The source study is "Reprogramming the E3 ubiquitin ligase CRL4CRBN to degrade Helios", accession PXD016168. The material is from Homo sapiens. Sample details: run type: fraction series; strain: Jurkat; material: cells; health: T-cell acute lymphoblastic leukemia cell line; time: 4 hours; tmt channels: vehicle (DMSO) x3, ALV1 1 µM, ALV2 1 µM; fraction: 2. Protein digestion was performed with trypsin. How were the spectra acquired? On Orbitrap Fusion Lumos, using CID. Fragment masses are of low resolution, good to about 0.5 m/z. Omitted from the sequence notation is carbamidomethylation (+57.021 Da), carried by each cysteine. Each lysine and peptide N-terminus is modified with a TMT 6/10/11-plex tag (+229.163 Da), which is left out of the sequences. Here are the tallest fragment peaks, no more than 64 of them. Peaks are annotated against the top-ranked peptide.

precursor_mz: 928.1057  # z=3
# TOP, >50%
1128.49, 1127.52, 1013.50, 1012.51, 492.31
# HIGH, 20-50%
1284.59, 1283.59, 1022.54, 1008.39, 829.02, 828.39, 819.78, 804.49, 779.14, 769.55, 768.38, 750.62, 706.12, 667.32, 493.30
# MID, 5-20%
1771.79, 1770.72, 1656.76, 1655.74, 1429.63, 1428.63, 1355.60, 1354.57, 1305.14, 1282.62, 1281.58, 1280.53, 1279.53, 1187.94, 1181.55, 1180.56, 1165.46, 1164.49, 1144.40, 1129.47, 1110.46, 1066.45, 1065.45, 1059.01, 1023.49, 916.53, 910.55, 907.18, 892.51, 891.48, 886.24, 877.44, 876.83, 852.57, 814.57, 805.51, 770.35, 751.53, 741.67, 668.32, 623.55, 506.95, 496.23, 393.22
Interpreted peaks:
496.23 → y4
667.32 → y6 +GN
768.38 → y7 +T
1012.51 → y9 +PF
506.95 → y9²⁺
1127.52 → y10 +D
1283.59 → y12 +GV
1354.57 → y13 +A
852.57 → y16²⁺ +TTM[Oxidation]
393.22 → b1 +Y
492.31 → b2 +V
804.49 → b6
891.48 → b7 +S
1022.54 → b8 +M
1180.56 → b10 +GT
1428.63 → b12 +TM[Oxidation]
750.62 → b13²⁺ +A
779.14 → b14²⁺ +G
1655.74 → b15 +V
828.39 → b15²⁺
1770.72 → b16 +D
886.24 → b16²⁺
1110.46 → y10-NH3
706.12 → b12-H2O²⁺
493.30 → b2 M+1
668.32 → y6 M+1
805.51 → b6 M+1
1013.50 → y9 M+1
1023.49 → b8 M+1
1128.49 → y10 M+1
1181.55 → b10 M+1
1284.59 → y12 M+1
1355.60 → y13 M+1
1429.63 → b12 M+1
1771.79 → b16 M+1
Possible sequences:
1) YVPGSASMGTTM[Oxidation]AGVDPFTGNSAYR | 95%
Calculated monoisotopic mass: 2781.2941 Da
Backbone bonds with an ion: 15 of 24
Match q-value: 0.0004